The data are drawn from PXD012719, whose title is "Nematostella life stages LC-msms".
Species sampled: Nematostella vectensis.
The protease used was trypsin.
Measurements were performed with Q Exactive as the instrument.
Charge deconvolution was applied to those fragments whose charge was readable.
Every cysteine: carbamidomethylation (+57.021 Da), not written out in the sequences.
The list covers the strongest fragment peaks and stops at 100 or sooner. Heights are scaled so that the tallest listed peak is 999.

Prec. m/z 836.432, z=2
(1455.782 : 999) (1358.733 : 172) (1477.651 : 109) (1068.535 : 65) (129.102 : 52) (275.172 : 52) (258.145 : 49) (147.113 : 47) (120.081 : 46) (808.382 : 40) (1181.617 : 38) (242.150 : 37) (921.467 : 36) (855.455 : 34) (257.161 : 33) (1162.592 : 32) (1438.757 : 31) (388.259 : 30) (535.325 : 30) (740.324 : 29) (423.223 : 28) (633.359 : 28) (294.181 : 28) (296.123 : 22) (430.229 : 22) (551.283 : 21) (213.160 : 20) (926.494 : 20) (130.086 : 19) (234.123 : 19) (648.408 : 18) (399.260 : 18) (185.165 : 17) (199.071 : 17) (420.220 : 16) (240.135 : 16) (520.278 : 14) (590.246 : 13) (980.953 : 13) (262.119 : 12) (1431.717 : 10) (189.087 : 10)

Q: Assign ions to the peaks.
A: {"y1 +K": 147.113, "y2 +Q": 275.172, "y3 +I": 388.259, "y4 +F": 535.325, "y5 +L": 648.408, "y11": 1358.733, "y12 +P": 1455.782, "y1-H2O": 129.102, "y1-NH3": 130.086, "y2-H2O": 257.161, "y2-NH3": 258.145, "y12-NH3": 1438.757, "b2-H2O": 199.071, "b3-H2O": 296.123, "a2": 189.087, "internal-IQ": 242.150, "internal-PPV": 294.181, "internal-PPVE": 423.223, "internal-PPVEQ": 551.283, "imm F": 120.081}

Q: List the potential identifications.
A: {"DTPPVEQQELFIQK": "99%"}

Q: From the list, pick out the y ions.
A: y1, y2, y3, y4, y5, y11 and y12.

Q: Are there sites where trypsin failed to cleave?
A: Missed sites: 0.